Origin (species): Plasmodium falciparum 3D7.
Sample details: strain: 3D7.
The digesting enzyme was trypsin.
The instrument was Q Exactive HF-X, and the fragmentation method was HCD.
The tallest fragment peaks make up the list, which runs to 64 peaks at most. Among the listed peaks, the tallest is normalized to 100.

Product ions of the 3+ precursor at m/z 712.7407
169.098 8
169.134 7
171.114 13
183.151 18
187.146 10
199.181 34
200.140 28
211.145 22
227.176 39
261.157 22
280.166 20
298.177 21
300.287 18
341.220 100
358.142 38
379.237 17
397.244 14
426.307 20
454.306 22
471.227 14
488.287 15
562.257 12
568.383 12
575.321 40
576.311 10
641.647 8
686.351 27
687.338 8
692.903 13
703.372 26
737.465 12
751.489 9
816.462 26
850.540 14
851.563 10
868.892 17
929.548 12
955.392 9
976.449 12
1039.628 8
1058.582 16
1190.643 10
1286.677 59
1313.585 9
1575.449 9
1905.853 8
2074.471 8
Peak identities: int. IP-CO at 183.151, a2 at 199.181, int. IP at 211.145, b2 at 227.176, y2 at 261.157, int. PLS-H2O at 280.166, int. PLS at 298.177, b3 at 341.220, int. PME at 358.142, int. PLSV at 397.244, a4 at 426.307, b4 at 454.306, int. PMEL at 471.227, y4 at 488.287, y5 at 575.321, y6-NH3 at 686.351, y6 at 703.372, y7 at 816.462, b8 at 850.540, y8 at 929.548, y9 at 1058.582, b11-NH3 at 1190.643, y11 at 1286.677
Peptide: IINIPLSVPMELLQSVQNK (prob. 99%)
PTMs: none
Elemental formula: C96H166N24O28S
Mass error: -1.0 ppm
Explained intensity: 70%
Bonds covered: 11 of 18
Protein match: EF-hand calcium-binding domain-containing protein, putative (PF3D7_1025000, Q8IJF4)
Residues: 228-246
Protein's organism: Plasmodium falciparum
Precursor neutral mass: 2135.200 Da
Order not shown by the fragments: P5-V8, P9-M10, V16-Q17, N18-K19